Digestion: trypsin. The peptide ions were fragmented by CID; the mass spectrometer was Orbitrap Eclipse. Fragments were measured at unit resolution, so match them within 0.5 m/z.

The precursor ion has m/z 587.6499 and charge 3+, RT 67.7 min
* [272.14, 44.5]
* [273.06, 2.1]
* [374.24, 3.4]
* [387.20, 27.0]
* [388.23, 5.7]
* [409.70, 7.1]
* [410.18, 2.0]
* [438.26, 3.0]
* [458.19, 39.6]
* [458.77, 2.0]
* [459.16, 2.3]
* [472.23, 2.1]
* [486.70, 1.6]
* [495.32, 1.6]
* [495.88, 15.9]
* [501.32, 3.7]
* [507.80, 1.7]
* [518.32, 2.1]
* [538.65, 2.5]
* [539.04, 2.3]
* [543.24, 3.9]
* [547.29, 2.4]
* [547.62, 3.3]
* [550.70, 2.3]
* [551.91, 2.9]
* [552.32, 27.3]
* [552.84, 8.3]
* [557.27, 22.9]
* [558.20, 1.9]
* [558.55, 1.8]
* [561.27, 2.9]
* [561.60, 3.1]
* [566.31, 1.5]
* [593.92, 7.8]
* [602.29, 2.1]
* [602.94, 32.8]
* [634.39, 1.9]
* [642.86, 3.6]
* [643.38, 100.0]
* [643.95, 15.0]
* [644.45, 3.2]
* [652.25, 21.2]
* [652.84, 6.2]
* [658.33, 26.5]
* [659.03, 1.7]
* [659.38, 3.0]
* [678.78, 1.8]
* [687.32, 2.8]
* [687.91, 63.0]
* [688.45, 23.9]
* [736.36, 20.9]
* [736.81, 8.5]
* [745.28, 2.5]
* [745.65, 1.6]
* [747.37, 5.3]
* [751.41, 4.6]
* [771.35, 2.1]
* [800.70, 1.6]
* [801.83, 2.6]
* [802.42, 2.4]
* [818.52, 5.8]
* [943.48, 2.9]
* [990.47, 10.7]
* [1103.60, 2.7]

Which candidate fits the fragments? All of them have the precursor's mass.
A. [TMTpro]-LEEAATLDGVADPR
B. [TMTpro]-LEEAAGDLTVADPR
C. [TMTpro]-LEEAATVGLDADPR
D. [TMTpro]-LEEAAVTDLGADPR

Candidate B: [TMTpro]-LEEAAGDLTVADPR. Match counts for b and y ions: 11 for A, 15 for B, 10 for C and 10 for D.

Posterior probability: 99%
Fragment matches: 643.38 -> b10-18(2+), 687.91 -> b11(2+), 272.14 -> y2, 458.19 -> y4, 602.94 -> b9(2+), 552.32 -> b8(2+), 387.20 -> y3, 658.33 -> y6, 557.27 -> y5, 652.25 -> b10(2+), 736.36 -> b12-18(2+), 495.88 -> b7(2+), 990.47 -> b7, 593.92 -> b9-18(2+), 818.52 -> b5, 388.23 -> y3 M+1, 747.37 -> b4, 943.48 -> y9, 1103.60 -> b8, 547.29 -> b2, 472.23 -> y9(2+), 771.35 -> y7, 558.20 -> y5 M+1